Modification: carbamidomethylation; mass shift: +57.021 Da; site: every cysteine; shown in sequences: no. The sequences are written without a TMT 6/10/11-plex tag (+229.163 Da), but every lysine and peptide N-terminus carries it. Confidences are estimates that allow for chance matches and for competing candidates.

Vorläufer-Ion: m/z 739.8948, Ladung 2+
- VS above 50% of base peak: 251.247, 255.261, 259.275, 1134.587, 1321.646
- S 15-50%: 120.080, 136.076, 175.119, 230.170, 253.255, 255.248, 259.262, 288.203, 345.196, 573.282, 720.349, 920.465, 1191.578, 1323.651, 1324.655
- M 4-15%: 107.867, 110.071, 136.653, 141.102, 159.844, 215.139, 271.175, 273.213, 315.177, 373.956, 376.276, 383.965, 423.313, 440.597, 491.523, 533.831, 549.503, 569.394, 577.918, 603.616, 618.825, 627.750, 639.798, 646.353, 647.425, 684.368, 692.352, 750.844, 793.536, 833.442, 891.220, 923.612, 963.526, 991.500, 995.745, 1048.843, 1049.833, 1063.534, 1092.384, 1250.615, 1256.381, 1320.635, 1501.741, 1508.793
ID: DGNGFISAAELR (0.99)
Modifications: only the fixed ones
Formula: C61[13C]4H104N17[15N]O21
Mass error: +1.5 ppm
Cleavages seen: 9 of 11
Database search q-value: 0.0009
Neutral mass: 1477.775 Da
Peak identities: F immonium 120.080, y_1 175.119, cleaved tag 230.170, y_2-17 271.175, y_2 288.203, b_1 345.196, b_4 573.282, y_6 646.353, a_5 692.352, b_5 720.349, b_6 833.442, b_7 920.465, y_9 963.526, b_8 991.500, y_11 1134.587, b_10 1191.578

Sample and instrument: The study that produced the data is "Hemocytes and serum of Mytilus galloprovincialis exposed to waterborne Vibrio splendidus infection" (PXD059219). The sample material stems from Mytilus galloprovincialis. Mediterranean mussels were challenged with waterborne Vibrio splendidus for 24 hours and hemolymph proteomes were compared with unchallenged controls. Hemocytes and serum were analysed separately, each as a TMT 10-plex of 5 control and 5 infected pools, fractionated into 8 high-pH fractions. Experimental condition: run type: fraction series; material: hemocytes; tmt mix: 5 control and 5 Vibrio splendidus infected pools; fraction: high pH fraction 4. Proteins were subjected to digestion with trypsin. Note that the instrument was LTQ Orbitrap Elite.